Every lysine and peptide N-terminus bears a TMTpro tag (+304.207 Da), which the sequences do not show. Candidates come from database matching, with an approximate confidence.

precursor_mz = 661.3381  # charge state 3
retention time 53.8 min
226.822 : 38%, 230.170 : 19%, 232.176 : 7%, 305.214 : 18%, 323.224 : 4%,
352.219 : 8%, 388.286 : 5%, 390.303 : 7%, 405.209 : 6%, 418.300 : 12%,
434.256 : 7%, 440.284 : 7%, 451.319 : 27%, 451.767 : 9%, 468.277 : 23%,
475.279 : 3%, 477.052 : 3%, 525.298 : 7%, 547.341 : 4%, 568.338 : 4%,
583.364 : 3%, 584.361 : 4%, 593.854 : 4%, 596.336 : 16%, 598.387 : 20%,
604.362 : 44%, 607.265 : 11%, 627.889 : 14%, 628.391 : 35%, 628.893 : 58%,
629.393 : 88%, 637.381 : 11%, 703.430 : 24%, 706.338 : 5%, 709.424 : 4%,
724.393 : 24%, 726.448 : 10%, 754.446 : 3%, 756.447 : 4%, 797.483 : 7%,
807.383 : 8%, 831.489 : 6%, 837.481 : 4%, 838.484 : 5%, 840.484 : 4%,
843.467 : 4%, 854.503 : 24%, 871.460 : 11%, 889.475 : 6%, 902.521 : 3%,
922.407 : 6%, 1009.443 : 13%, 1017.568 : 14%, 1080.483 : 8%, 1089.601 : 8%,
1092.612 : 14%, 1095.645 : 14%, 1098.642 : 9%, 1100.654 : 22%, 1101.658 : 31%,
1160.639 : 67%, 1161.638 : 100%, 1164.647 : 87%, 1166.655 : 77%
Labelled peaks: 305.21 -> tag ion, 405.21 -> y3+, 434.26 -> b1+, 547.34 -> b2+, 604.36 -> b3+, 607.27 -> y5+, 703.43 -> b4+, 706.34 -> y6+, 807.38 -> y7+, 831.49 -> b5+, 902.52 -> b6+, 922.41 -> y8+, 1009.44 -> y9+, 1080.48 -> y10+
Putative IDs:
* ELGVQAASDTVSDTER, probability 90%
Modified residues: only the fixed ones; Molecular formula: C75[13C]7H137N21[15N]2O33; Error: +0.0 ppm; Matched intensity: 14%; Cleavages seen: 12 of 15; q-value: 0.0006; Measured neutral mass: 1980.992 Da; Residues the ladder does not order: S12-D13, T14-R16

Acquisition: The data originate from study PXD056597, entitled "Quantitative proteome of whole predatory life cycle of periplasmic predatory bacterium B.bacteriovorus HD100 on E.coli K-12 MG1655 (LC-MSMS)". The sample material stems from Bdellovibrio bacteriovorus HD100. Sample conditions: strain: HD100 and K-12 MG1655; material: cell pellet; genotype: wild type; medium: Ca/HEPES buffer. Proteins were subjected to digestion with trypsin. Acquisition instrument: Orbitrap Fusion Lumos.